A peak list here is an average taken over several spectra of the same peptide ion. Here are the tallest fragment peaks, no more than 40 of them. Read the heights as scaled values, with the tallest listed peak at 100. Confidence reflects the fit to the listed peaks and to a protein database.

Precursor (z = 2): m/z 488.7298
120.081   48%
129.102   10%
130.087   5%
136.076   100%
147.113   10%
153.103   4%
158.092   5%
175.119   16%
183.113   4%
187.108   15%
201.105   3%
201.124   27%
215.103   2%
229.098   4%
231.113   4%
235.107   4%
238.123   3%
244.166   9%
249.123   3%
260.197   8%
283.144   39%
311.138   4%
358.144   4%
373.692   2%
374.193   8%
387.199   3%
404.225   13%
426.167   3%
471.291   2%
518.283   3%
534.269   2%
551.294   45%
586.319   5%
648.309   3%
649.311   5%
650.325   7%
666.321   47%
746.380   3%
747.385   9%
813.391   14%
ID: YFDFGTAR (prob. 99%)
Mods: none
Chemical formula: C46H61N11O13
Fragment ions:
- immonium F, 120.081
- immonium Y, 136.076
- y1-NH3, 158.092
- y1, 175.119
- a2, 283.144
- b2, 311.138
- y4-NH3, 387.199
- y4, 404.225
- b3, 426.167
- y5-NH3, 534.269
- y5, 551.294
- y6-H2O, 648.309
- y6, 666.321
- y7, 813.391

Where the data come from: This sample is of Escherichia coli origin. The method of fragmentation was HCD.